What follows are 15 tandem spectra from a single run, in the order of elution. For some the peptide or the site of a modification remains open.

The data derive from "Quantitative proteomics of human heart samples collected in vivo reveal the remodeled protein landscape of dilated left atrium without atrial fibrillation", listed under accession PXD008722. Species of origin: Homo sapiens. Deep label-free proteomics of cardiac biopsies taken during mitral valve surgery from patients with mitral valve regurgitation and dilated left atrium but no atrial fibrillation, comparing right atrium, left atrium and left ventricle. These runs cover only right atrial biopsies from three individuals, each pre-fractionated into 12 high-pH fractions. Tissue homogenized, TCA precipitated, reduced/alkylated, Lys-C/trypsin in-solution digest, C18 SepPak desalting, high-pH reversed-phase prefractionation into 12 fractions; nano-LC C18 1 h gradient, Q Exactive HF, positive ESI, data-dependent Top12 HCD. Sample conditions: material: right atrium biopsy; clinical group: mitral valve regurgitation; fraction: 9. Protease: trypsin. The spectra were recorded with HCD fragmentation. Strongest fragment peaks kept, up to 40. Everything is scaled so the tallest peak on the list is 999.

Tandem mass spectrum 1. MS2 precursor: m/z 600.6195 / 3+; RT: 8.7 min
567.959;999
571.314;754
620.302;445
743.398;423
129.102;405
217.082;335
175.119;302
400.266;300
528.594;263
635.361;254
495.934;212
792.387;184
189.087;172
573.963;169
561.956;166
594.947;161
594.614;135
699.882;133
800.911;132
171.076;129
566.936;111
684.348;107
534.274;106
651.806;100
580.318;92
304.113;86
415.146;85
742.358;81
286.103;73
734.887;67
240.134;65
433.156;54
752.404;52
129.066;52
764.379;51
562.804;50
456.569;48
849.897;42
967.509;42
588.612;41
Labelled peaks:
| m/z | ion |
|---|---|
| 175.119 | y1 |
| 189.087 | a2 |
| 217.082 | b2 |
| 286.103 | b3-18 |
| 304.113 | b3 |
| 400.266 | y3 |
| 415.146 | b4-18 |
| 433.156 | b4 |
| 528.594 | y13^3 |
| 566.936 | y14^3 |
| 567.959 | p-98^3 |
| 571.314 | y10-98^2 |
| 594.614 | p-18^3 |
| 594.947 | p-17^3 |
| 620.302 | y10^2 |
| 635.361 | y11-98^2 |
| 651.806 | b12-98^2 |
| 684.348 | y11^2 |
| 699.882 | y12-98^2 |
| 743.398 | y13-98^2 |
| 764.379 | b14-98^2 |
| 792.387 | y13^2 |
| 800.911 | y14-98^2 |
| 849.897 | y14^2 |
Best match: TDSEKPFRGSQS(+79.97)PKR (85%); else TDSEKPFRGS(+79.97)QSPKR (10%)
The doubt is over which residue is modified.
PTMs: phosphorylation on S12
Precursor mass error: +0.2 ppm
Protein: Thyroid hormone receptor-associated protein 3 (THRAP3, Q9Y2W1)
Position in protein: 397-411

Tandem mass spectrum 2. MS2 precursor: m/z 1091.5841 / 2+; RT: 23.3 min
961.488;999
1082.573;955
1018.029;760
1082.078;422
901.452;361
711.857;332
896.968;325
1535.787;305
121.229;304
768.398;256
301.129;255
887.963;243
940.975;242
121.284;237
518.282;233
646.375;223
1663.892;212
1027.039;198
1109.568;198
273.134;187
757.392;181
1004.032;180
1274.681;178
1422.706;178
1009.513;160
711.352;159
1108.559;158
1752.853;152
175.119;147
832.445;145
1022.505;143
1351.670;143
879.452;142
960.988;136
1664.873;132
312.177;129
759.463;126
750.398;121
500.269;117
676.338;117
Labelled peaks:
| m/z | ion |
|---|---|
| 500.269 | y4-18 |
| 518.282 | y4 |
| 646.375 | y5 |
| 676.338 | b11^2 |
| 711.857 | b12^2 |
| 750.398 | b6 |
| 759.463 | y6 |
| 768.398 | b13^2 |
| 832.445 | b14^2 |
| 879.452 | b7 |
| 887.963 | b15-18^2 |
| 896.968 | b15^2 |
| 961.488 | b16^2 |
| 1004.032 | y17-18^2 |
| 1009.513 | b17-17^2 |
| 1018.029 | b17^2 |
| 1082.078 | p-18^2 |
| 1082.573 | p-17^2 |
| 1109.568 | b9 |
| 1351.670 | b11 |
| 1422.706 | b12 |
| 1535.787 | b13 |
| 1663.892 | b14 |
Best match: RTVQQHQ(+0.98)MVNQALKEEIK as its M+1 isotope (35%); else RTVQQHQMVNQ(+0.98)ALKEEIK as its M+1 isotope (30%); else RTVQQHQMVN(+0.98)QALKEEIK as its M+1 isotope (20%)
Protein: BolA-like protein 3 (BOLA3, Q53S33)
Position in protein: 76-93

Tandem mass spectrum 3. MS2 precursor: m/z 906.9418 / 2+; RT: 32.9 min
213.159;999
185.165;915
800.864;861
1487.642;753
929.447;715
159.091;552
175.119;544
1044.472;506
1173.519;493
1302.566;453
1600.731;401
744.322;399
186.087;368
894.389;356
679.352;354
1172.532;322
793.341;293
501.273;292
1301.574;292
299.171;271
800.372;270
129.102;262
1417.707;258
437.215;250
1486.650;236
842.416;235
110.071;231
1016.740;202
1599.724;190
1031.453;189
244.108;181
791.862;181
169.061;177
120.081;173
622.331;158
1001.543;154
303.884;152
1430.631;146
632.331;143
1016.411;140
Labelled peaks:
| m/z | ion |
|---|---|
| 120.081 | Imm-F |
| 175.119 | y1 |
| 185.165 | a2 |
| 186.087 | internal GQ |
| 213.159 | b2 |
| 299.171 | internal LGQ |
| 437.215 | y3 |
| 622.331 | y5 |
| 679.352 | y6 |
| 744.322 | y13^2 |
| 791.862 | y14-18^2 |
| 800.864 | y14^2 |
| 842.416 | y7 |
| 929.447 | y8 |
| 1044.472 | y9 |
| 1173.519 | y10 |
| 1302.566 | y11 |
| 1430.631 | y12 |
| 1487.642 | y13 |
| 1600.731 | y14 |
Best match: IVLGQEQ(+0.98)DSYGGKFDR (70%); else IVLGQ(+0.98)EQDSYGGKFDR (25%)
The doubt is over which residue is modified.
Protein: Serum amyloid P-component (APCS, P02743)
Position in protein: 150-165

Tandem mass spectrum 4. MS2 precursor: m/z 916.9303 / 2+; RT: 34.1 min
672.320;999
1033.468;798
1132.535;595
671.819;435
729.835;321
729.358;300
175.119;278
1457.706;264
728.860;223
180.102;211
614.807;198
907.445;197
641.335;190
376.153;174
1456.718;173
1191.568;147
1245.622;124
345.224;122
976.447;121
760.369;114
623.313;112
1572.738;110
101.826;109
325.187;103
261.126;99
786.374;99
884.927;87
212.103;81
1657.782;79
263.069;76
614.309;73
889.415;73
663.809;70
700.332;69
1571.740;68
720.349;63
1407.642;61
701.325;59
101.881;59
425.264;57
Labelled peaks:
| m/z | ion |
|---|---|
| 175.119 | y1 |
| 212.103 | internal PN |
| 261.126 | b2 |
| 263.069 | internal M(+15.99)D |
| 325.187 | internal PNI |
| 345.224 | y3 |
| 376.153 | b3 |
| 614.309 | y11-18^2 |
| 614.807 | y11-18^2 iso1 |
| 623.313 | y5 |
| 671.819 | y12-17^2 |
| 672.320 | y12-17^2 iso1 |
| 700.332 | b6 |
| 720.349 | y13-17^2 |
| 728.860 | y13^2 |
| 729.358 | y13^2 iso1 |
| 760.369 | y6 |
| 786.374 | y14^2 |
| 889.415 | y7 |
| 976.447 | y8 |
| 1033.468 | y9 |
| 1132.535 | y10 |
| 1245.622 | y11 |
| 1456.718 | y13 |
| 1571.740 | y14 |
| 1572.738 | y14 iso1 |
Best match: IM(+15.99)DPNIVGSEHYDVAR as its M+1 isotope (90%)
PTMs: oxidation on M2
Protein: ATP synthase F(1) complex subunit beta, mitochondrial (ATP5F1B, P06576)
Position in protein: 407-422

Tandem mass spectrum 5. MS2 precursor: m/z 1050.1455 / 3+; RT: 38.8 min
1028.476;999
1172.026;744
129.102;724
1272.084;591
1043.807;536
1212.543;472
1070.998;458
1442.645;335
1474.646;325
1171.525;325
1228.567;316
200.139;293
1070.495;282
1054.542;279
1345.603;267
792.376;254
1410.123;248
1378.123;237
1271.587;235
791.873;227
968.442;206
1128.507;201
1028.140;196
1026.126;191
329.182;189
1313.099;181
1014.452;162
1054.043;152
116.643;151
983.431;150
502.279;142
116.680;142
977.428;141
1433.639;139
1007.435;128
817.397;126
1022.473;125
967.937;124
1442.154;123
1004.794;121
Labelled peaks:
| m/z | ion |
|---|---|
| 200.139 | b2 |
| 329.182 | b3 |
| 502.279 | y4 |
| 791.873 | y12^2 |
| 792.376 | y12^2 iso1 |
| 817.397 | y6 |
| 968.442 | b17^2 |
| 983.431 | y24^3 |
| 1007.435 | b9 |
| 1014.452 | y16^2 |
| 1026.126 | y25^3 |
| 1028.476 | p-64^3 |
| 1043.807 | p-18^3 |
| 1070.998 | y17^2 |
| 1128.507 | y18^2 |
| 1172.026 | y19^2 |
| 1212.543 | y9 |
| 1228.567 | y20^2 |
| 1272.084 | y21^2 |
| 1345.603 | y22^2 |
| 1378.123 | y23-64^2 |
| 1410.123 | y23^2 |
| 1442.645 | y24-64^2 |
| 1474.646 | y24^2 |
Best match: AKEEM(+15.99)SLSDLN(+0.98)SQDRVDHEEWEMVPR as its M+1 isotope (35%); else AKEEM(+15.99)SLSDLNSQ(+0.98)DRVDHEEWEMVPR as its M+1 isotope (30%); else AKEEM(+15.99)SLSDLNSQDRVDHEEWEMVPR as its M+2 isotope (30%)
Deamidation and a 13C precursor both add about 1 Da.
Protein: Starch-binding domain-containing protein 1 (STBD1, O95210)
Position in protein: 183-208

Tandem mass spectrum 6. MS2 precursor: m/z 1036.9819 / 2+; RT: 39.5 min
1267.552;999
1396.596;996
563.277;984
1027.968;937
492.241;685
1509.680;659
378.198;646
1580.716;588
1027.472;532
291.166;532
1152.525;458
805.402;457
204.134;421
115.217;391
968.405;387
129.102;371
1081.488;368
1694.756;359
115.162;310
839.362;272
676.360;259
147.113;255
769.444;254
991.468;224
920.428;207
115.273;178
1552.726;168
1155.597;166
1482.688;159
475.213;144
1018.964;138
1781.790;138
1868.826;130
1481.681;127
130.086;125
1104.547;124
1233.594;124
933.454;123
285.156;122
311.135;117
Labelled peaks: nothing assigned
Best match: unassigned

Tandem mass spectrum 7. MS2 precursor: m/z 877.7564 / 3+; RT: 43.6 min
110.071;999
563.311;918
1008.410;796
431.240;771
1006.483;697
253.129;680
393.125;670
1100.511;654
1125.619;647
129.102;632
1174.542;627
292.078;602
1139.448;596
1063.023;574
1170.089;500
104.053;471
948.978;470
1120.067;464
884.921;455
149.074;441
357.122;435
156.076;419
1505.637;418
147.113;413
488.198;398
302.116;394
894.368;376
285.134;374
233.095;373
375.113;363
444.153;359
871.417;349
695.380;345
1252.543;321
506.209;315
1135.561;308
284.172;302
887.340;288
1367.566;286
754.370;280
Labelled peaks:
| m/z | ion |
|---|---|
| 104.053 | Imm-M |
| 110.071 | Imm-H |
| 129.102 | y1-18 |
| 147.113 | y1 |
| 284.172 | y2 |
| 285.134 | internal FH |
| 292.078 | b2 |
| 375.113 | b3-18 |
| 393.125 | b3 |
| 431.240 | y3 |
| 488.198 | b4-18 |
| 506.209 | b4 |
| 563.311 | y10^2 |
| 871.417 | p-18^3 |
| 884.921 | y15^2 |
| 948.978 | y16^2 |
| 1006.483 | y17^2 |
| 1063.023 | y18^2 |
| 1100.511 | b19^2 |
| 1125.619 | y10 |
| 1170.089 | y20^2 |
| 1505.637 | b12 |
Best match: MC(+57.02)TLIDKFDEHDGPVRGIDFHK as its M+1 isotope (90%)
PTMs: carbamidomethylation on C2
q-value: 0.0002
Protein: Coatomer subunit alpha (COPA, P53621)
Position in protein: 40-61

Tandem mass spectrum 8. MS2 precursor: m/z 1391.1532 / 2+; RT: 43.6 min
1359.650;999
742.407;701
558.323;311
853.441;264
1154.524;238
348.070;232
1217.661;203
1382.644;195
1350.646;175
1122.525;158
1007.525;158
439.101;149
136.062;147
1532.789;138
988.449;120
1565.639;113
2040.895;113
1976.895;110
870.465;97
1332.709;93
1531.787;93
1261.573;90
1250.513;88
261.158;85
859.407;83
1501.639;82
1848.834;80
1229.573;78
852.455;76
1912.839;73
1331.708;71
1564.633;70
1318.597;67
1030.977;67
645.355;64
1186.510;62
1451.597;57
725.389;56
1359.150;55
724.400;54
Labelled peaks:
| m/z | ion |
|---|---|
| 261.158 | b2 |
| 558.323 | y5 |
| 645.355 | y6 |
| 724.400 | y7-18 |
| 742.407 | y7 |
| 852.455 | y8-18 |
| 853.441 | y8-17 |
| 859.407 | b7 |
| 870.465 | y8 |
| 988.449 | b8 |
| 1007.525 | y9 |
| 1186.510 | b10-64 |
| 1217.661 | y11 |
| 1250.513 | b10 |
| 1331.708 | y12 |
| 1332.709 | y12 iso1 |
| 1359.150 | p-64^2 |
| 1382.644 | p-17^2 |
| 1531.787 | y14 |
| 1532.789 | y14 iso1 |
| 1564.633 | b13 |
| 1565.639 | b13 iso1 |
Best match: FIVDGW(+3.99)HEM(+15.99)DAENPLHQPSPSLNK (35%)

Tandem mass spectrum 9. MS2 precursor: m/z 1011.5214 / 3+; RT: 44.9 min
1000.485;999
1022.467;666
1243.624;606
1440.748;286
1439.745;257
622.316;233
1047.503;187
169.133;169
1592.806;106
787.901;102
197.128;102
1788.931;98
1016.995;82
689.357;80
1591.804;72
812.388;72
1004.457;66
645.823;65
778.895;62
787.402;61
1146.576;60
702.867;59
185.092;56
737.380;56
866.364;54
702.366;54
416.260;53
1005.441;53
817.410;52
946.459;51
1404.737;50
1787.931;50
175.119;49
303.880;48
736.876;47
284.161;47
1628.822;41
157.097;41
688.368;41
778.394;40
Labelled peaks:
| m/z | ion |
|---|---|
| 157.097 | a2 |
| 169.133 | internal PV-28 |
| 175.119 | y1 |
| 185.092 | b2 |
| 197.128 | internal PV |
| 284.161 | b3 |
| 416.260 | y3 |
| 622.316 | y11^2 |
| 645.823 | b13^2 |
| 689.357 | y6 |
| 702.366 | b14^2 |
| 702.867 | b14^2 iso1 |
| 736.876 | b15-18^2 |
| 737.380 | b15-18^2 iso1 |
| 787.402 | b16-18^2 |
| 787.901 | b16-18^2 iso1 |
| 812.388 | b7 |
| 817.410 | y7 |
| 946.459 | y8 |
| 1047.503 | y9 |
| 1146.576 | y10 |
| 1243.624 | y11 |
| 1439.745 | y13 |
| 1440.748 | y13 iso1 |
| 1591.804 | b16 |
| 1592.806 | b16 iso1 |
| 1787.931 | b18 |
| 1788.931 | b18 iso1 |
Best match: SPVQEDRPGPGLGLSTPVPVTEQGTDQIR as its M+2 isotope (99%)
PTMs: none
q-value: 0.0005
Protein: PGC-1 and ERR-induced regulator in muscle protein 1 (PERM1, Q5SV97)
Position in protein: 242-270

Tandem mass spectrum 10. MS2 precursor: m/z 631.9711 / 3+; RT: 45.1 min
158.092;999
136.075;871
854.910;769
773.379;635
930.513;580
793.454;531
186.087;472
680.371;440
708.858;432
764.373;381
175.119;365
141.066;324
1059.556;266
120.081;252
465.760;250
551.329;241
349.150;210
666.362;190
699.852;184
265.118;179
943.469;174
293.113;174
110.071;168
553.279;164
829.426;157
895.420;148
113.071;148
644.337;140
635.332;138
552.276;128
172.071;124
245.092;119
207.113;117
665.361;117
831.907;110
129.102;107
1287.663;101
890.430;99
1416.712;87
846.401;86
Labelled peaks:
| m/z | ion |
|---|---|
| 110.071 | Imm-H |
| 120.081 | Imm-F |
| 136.075 | Imm-Y |
| 158.092 | a2 |
| 175.119 | y1 |
| 186.087 | b2 |
| 265.118 | internal YE-28 |
| 293.113 | internal YE |
| 349.150 | b3 |
| 465.760 | y7^2 |
| 551.329 | y4 |
| 635.332 | y10-18^2 |
| 644.337 | y10^2 |
| 680.371 | y5 |
| 699.852 | y11-18^2 |
| 708.858 | y11^2 |
| 764.373 | y12-18^2 |
| 773.379 | y12^2 |
| 793.454 | y6 |
| 846.401 | y13-17^2 |
| 854.910 | y13^2 |
| 890.430 | y14^2 |
| 930.513 | y7 |
| 1059.556 | y8 |
| 1287.663 | y10 |
| 1416.712 | y11 |
Best match: NAYEES(+27.99)LEHLETFKR (90%)
PTMs: formylation on S6
Precursor mass error: +0.5 ppm
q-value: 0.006

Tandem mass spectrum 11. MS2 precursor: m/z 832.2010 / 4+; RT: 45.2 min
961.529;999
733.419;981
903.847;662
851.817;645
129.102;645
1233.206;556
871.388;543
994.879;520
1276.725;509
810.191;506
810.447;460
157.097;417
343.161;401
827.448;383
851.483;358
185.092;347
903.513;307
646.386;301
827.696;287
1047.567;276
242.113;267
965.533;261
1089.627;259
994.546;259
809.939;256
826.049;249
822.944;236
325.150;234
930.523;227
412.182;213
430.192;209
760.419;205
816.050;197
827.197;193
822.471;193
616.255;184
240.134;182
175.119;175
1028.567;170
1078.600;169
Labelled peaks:
| m/z | ion |
|---|---|
| 157.097 | a2 |
| 175.119 | y1 |
| 185.092 | b2 |
| 242.113 | b3 |
| 325.150 | b4-18 |
| 343.161 | b4 |
| 412.182 | b5-18 |
| 430.192 | b5 |
| 616.255 | b7 |
| 646.386 | y6 |
| 733.419 | y7 |
| 809.939 | y32^4 |
| 810.191 | y32^4 iso1 |
| 810.447 | y32^4 iso2 |
| 822.471 | y23^3 |
| 827.197 | p-18^4 |
| 827.448 | p-17^4 |
| 827.696 | p-17^4 iso1 |
| 851.483 | y24^3 |
| 851.817 | y24^3 iso1 |
| 903.513 | y26^3 |
| 903.847 | y26^3 iso1 |
| 961.529 | y9 |
| 965.533 | y28^3 |
| 994.546 | y29^3 |
| 994.879 | y29^3 iso1 |
| 1078.600 | y20^2 |
| 1089.627 | y10 |
| 1233.206 | y23^2 |
| 1276.725 | y24^2 |
Best match: SPGTSGEGVSPVITVRPVNVTAEKEVSTGTVLR as its M+2 isotope (90%)
PTMs: none
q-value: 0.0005
Protein: Filamin-A-interacting protein 1 (FILIP1, Q7Z7B0)
Position in protein: 1078-1110

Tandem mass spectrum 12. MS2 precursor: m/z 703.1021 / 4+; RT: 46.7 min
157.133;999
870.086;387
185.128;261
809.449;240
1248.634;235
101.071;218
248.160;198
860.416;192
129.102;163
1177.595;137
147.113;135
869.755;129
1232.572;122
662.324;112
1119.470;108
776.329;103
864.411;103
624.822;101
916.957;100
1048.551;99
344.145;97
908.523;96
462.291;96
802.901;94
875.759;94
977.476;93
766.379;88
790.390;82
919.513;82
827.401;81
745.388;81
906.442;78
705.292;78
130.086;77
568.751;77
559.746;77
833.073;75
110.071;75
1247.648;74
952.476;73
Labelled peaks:
| m/z | ion |
|---|---|
| 101.071 | Imm-Q |
| 110.071 | Imm-H |
| 129.102 | y1-18 |
| 130.086 | y1-17 |
| 147.113 | y1 |
| 157.133 | a2 |
| 185.128 | b2 |
| 248.160 | y2 |
| 344.145 | internal LDD |
| 462.291 | y4 |
| 624.822 | y11^2 |
| 745.388 | y13^2 |
| 766.379 | y20^3 |
| 802.901 | y14^2 |
| 833.073 | y22^3 |
| 860.416 | y15^2 |
| 875.759 | y23^3 |
| 906.442 | b8 |
| 916.957 | y16^2 |
| 919.513 | y8 |
| 952.476 | y17^2 |
| 977.476 | b9 |
| 1048.551 | y9 |
| 1177.595 | y10 |
| 1248.634 | y11 |
Best match: ALQEAHQQALDDLQAEEDKVN(+0.98)TLTK (95%)
PTMs: deamidation on N21
Precursor mass error: +0.6 ppm
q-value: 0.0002
Protein: Myosin-7 (MYH7, P12883)
Position in protein: 998-1022

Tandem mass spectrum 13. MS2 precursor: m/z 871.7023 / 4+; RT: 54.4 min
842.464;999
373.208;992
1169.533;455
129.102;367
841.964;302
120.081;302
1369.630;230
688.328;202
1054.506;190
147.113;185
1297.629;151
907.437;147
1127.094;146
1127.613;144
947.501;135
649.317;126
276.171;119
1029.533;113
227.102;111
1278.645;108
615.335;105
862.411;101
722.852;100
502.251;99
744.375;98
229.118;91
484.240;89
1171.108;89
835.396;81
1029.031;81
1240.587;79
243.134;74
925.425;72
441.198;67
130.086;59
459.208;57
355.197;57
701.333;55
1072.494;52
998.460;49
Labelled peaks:
| m/z | ion |
|---|---|
| 120.081 | Imm-F |
| 129.102 | y1-18 |
| 130.086 | y1-17 |
| 147.113 | y1 |
| 229.118 | b2 |
| 441.198 | b4-18 |
| 459.208 | b4 |
| 701.333 | b6 |
| 947.501 | y17^2 |
| 1029.031 | y18^2 |
| 1029.533 | y18^2 iso1 |
| 1127.094 | y20^2 |
| 1278.645 | y23^2 |
Best match: IN(+0.98)ETLELLSESPVYPTKFDSEKEGTGPIFIK as its M+1 isotope (90%)
PTMs: deamidation on N2
Protein: Titin (TTN, Q8WZ42)
Position in protein: 3477-3507

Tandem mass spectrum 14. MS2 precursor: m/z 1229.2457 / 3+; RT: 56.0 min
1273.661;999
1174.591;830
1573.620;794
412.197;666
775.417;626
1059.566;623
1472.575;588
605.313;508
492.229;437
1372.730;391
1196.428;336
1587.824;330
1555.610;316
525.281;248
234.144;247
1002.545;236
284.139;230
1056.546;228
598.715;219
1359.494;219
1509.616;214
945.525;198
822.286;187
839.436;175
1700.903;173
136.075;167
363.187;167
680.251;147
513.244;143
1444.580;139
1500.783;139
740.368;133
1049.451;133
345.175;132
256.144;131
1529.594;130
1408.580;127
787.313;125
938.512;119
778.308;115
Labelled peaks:
| m/z | ion |
|---|---|
| 136.075 | Imm-Y |
| 234.144 | y2 |
| 256.144 | internal PW-28 |
| 284.139 | internal PW |
| 345.175 | y3-18 |
| 363.187 | y3 |
| 412.197 | internal PWQ |
| 492.229 | y4 |
| 513.244 | internal TPWQ |
| 525.281 | internal PWQL |
| 598.715 | b10^2 |
| 605.313 | y5 |
| 680.251 | b11^2 |
| 740.368 | internal PWQLSQ |
| 775.417 | y7 |
| 778.308 | b13-18^2 |
| 787.313 | b13^2 |
| 822.286 | b6 |
| 945.525 | y9 |
| 1002.545 | y10 |
| 1049.451 | b17^2 |
| 1056.546 | y20^2 |
| 1059.566 | y11 |
| 1174.591 | y12 |
| 1196.428 | b10 |
| 1273.661 | y13 |
| 1359.494 | b11 |
| 1372.730 | y14 |
| 1408.580 | b12-64 |
| 1444.580 | a12 |
| 1472.575 | b12 |
| 1500.783 | y15 |
| 1509.616 | b13-64 |
| 1555.610 | b13-18 |
| 1573.620 | b13 |
| 1587.824 | y16 |
| 1700.903 | y17 |
Best match: C(+57.02)RM(+15.99)NEDTGTDYITPWQLSQVVDGGGIGIIEESK as its M+1 isotope (99%)
PTMs: carbamidomethylation on C1 and oxidation on M3
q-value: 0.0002
Protein: Prostaglandin reductase 2 (PTGR2, Q8N8N7)
Position in protein: 54-86

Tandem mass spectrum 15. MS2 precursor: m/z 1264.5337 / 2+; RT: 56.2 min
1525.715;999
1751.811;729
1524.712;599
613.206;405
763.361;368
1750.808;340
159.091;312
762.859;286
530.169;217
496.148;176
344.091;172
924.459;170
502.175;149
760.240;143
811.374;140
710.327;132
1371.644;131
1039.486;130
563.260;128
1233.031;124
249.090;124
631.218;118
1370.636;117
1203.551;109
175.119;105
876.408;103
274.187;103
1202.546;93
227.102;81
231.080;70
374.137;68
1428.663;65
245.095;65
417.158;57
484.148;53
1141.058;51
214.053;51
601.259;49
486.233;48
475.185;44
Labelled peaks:
| m/z | ion |
|---|---|
| 159.091 | Imm-W |
| 175.119 | y1 |
| 227.102 | internal PE |
| 231.080 | internal TM(+15.99)-18 |
| 245.095 | internal M(+15.99)P |
| 249.090 | internal TM(+15.99) |
| 274.187 | y2 |
| 344.091 | b3 |
| 374.137 | internal M(+15.99)PE |
| 475.185 | internal TM(+15.99)PE |
| 486.233 | internal PGPAY |
| 502.175 | a4 |
| 530.169 | b4 |
| 563.260 | y4 |
| 601.259 | internal PGPAYD |
| 613.206 | b5-18 |
| 631.218 | b5 |
| 710.327 | y5 |
| 760.240 | b6-18 |
| 762.859 | y13^2 |
| 763.361 | y13^2 iso1 |
| 811.374 | y6 |
| 924.459 | y7 |
| 1039.486 | y8 |
| 1202.546 | y9 |
| 1203.551 | y9 iso1 |
| 1370.636 | y11 |
| 1371.644 | y11 iso1 |
| 1524.712 | y13 |
| 1525.715 | y13 iso1 |
| 1750.808 | y15 |
Best match: C(+39.99)EAWTM(+15.99)PEPGPAYDLTFC(+57.02)EVR (70%)